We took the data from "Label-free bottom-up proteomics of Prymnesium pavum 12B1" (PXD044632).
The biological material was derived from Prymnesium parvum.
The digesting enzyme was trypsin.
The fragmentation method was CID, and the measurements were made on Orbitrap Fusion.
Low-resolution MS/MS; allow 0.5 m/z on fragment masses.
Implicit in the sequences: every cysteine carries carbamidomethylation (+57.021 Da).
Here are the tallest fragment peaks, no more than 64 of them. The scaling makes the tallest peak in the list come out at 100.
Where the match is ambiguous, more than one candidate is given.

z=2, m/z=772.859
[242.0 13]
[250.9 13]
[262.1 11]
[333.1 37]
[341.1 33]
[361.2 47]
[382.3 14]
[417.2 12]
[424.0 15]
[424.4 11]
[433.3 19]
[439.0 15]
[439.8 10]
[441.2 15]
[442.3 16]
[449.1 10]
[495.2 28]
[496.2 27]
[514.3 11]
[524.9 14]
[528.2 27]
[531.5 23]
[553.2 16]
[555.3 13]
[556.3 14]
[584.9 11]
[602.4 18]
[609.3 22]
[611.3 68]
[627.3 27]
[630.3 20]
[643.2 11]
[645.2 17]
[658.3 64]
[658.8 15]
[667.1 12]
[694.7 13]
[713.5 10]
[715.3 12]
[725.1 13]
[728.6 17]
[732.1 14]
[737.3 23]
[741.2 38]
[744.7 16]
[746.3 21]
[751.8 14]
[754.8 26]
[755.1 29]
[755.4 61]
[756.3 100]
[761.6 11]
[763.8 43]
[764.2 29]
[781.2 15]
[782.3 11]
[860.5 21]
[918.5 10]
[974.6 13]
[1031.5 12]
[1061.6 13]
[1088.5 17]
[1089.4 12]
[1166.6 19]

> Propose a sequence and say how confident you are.
GGGGGGGGGGGGGGGSAGLSVR [99%]

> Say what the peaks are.
361.2: y3 | 439.0: b8-H2O | 514.3: b9 | 531.5: y5 | 553.2: b10-H2O | 602.4: y6 | 630.3: y17++ | 658.8: y18++ | 746.3: y8 | 763.8: p-H2O++ | 860.5: y10 | 974.6: y12 | 1031.5: y13 | 1088.5: y14 | 1089.4: y14 M+1 | 1166.6: b19-H2O

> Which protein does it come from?
Uncharacterized protein (AB1Y20_016558, A0AB34IDW2), residues 576 to 597.